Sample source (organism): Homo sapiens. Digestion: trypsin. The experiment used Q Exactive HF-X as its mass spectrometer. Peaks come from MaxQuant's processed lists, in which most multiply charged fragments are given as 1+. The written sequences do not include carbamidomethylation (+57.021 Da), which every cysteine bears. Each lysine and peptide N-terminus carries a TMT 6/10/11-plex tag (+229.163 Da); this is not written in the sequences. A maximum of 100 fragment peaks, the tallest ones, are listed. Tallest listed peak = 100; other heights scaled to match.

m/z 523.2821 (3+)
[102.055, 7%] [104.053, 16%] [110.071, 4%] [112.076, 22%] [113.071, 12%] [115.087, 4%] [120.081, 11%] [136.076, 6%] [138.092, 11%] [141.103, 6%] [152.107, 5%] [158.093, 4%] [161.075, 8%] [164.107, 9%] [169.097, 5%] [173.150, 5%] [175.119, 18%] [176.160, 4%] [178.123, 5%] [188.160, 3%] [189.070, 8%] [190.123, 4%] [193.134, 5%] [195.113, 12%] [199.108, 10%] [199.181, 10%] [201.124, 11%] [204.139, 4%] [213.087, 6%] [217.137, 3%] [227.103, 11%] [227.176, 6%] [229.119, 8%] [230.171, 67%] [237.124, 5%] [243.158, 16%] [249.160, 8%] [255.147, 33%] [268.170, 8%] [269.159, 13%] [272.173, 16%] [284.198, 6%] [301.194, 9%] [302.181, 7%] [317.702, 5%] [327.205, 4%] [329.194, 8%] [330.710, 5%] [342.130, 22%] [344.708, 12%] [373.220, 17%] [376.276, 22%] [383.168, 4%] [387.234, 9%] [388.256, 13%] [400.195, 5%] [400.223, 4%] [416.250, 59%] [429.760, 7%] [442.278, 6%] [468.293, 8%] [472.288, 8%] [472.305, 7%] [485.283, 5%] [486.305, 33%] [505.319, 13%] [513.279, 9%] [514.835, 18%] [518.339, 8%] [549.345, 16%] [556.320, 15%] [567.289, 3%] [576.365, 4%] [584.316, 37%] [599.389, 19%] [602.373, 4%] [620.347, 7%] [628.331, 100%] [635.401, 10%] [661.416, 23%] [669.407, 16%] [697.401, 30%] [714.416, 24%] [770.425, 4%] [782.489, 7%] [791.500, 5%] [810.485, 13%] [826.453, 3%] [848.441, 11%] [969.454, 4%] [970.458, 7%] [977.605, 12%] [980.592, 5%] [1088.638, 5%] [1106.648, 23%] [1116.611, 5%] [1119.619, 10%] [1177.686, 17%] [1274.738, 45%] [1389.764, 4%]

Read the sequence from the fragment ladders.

From precursor m/z 523.2821 and charge 3+, the neutral mass comes to 1566.824 Da.

y ions, from the C-terminus, starting at water plus a proton (19.018):
y1 175.119: +156.101 = R
y2 272.173: +97.054 = P
y3 373.220: +101.047 = T
y4 486.305: +113.085 = L/I
y5 599.389: +113.084 = L/I
y6 714.416: +115.027 = D
Final y -> MH+: 853.42 = an open gap

b ions in order from the N-terminus, measured from a proton (1.007):
b1 416.250: +415.243 = W with the terminal +229.16
b3 628.331: +212.081 = a gap that fits D + P (order open)
b 969.454: +341.123 = an open gap

From b 628.331, y 714.416 and the neutral mass: 226.09 = a gap that fits E + P (order open)

So far the sequence reads W[gap 212.081][gap 226.09]DLLTPR, with masses in place of the unread parts. Any L could be I.

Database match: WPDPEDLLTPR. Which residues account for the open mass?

212.081 = PD (calculated 212.080)
226.09 = PE (calculated 226.095)
Total: 1566.824 Da calculated, 1566.824 Da from the precursor.

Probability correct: 99%
Marked peaks: y1 (175.119); y2 (272.173); y3 (373.220); y4 (486.305); y5 (599.389); y6 (714.416); b1 (416.250); b3 (628.331); b6 (969.454); y1-NH3 (158.093); y2-NH3 (255.147); y4-H2O (468.293); a1 (388.256); internal-DPE (342.130); E immonium (102.055); cleaved tag (230.171)